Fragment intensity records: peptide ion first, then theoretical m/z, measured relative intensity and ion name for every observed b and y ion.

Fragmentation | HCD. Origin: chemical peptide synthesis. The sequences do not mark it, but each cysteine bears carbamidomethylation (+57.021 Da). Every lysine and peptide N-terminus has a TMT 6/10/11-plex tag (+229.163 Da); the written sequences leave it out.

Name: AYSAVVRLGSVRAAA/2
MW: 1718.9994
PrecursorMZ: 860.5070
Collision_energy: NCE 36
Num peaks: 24
301.207 80 b1+
388.230 9 y4+
464.271 42 b2+
487.299 14 y5+
488.793 6 b7++
549.841 6 y11++
551.303 34 b3+
573.845 6 b9++
585.359 17 y12++
622.340 42 b4+
628.875 8 y13++
631.352 23 y7+
666.896 9 b11++
710.407 20 y14++
721.408 55 b5+
744.436 46 y8+
744.946 100 b12++
780.465 25 b13++
815.983 54 b14++
820.477 34 b6+
900.537 9 y9+
976.578 18 b7+
1256.743 14 y13+
1419.807 11 y14+

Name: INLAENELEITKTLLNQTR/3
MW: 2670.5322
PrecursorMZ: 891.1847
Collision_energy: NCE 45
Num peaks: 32
175.119 36 y1+
276.167 10 y2+
343.254 53 b1+
404.225 10 y3+
457.297 100 b2+
518.268 16 y4+
570.381 64 b3+
601.875 3 y8++
631.352 13 y5+
641.418 55 b4+
652.398 5 y9++
708.940 5 y10++
744.436 16 y6+
770.461 52 b5+
773.462 2 y11++
830.004 2 y12++
845.484 20 y7+
884.504 33 b6+
914.035 3 b12++
951.547 2 y14++
964.559 2 b13++
1013.547 36 b7+
1051.586 2 y16++
1126.631 11 b8+
1202.742 7 y8+
1255.673 12 b9+
1303.790 12 y9+
1368.757 3 b10+
1416.874 7 y10+
1469.805 2 b11+
1545.916 5 y11+
1659.000 3 y12+

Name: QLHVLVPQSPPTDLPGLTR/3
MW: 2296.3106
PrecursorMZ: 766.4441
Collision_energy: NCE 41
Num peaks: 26
175.119 14 y1+
272.166 2 y5++
276.167 2 y2+
304.690 100 b3++
354.224 43 b4++
358.229 28 b1+
410.766 12 b5++
446.272 2 y4+
460.300 2 b6++
471.313 53 b2+
485.272 4 y9++
533.798 13 y10++
543.325 27 y5+
608.372 76 b3+
656.409 59 y6+
707.440 40 b4+
771.436 7 y7+
820.524 31 b5+
872.484 9 y8+
919.593 11 b6+
969.536 24 y9+
970.552 11 y18++
1066.589 22 y10+
1153.621 12 y11+
1281.680 1 y12+
1378.733 13 y13+

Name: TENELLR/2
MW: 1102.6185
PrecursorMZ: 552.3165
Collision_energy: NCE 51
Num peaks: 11
175.119 100 y1+
288.203 11 y2+
331.218 20 b1+
401.287 11 y3+
460.260 44 b2+
530.330 2 y4+
574.303 57 b3+
644.373 5 y5+
703.346 34 b4+
773.415 1 y6+
816.430 1 b5+

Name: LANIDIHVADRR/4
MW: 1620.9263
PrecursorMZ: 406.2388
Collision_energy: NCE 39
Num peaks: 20
166.114 24 y2++
175.119 70 y1+
223.627 1 y3++
251.809 29 y6+++
259.146 8 y4++
289.503 4 y7+++
308.680 34 y5++
331.220 33 y2+
343.254 100 b1+
377.209 61 y6++
414.291 88 b2+
433.751 36 y7++
446.247 2 y3+
491.265 23 y8++
517.284 6 y4+
528.334 80 b3+
547.807 3 y9++
616.353 4 y5+
641.418 3 b4+
756.445 11 b5+